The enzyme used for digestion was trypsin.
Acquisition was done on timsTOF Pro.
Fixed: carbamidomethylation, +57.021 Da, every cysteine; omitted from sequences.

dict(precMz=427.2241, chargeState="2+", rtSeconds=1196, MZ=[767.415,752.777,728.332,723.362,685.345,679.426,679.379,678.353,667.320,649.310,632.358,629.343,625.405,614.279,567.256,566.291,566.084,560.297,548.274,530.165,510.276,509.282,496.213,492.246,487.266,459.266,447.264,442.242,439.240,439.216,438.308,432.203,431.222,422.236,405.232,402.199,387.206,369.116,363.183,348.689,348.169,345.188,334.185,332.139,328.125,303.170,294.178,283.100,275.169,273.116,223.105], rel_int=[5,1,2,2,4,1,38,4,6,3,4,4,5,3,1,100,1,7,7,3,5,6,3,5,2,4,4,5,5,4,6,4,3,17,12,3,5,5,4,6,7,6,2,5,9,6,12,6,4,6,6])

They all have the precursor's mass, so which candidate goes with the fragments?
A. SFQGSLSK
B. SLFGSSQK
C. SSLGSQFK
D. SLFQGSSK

Select C (SSLGSQFK).

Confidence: confident, 99%
What each peak is:
294.178 y2
422.236 y3
509.282 y4
566.291 y5
679.379 y6
432.203 b5
492.246 y4-NH3
548.274 y5-H2O
273.116 internal-GSQ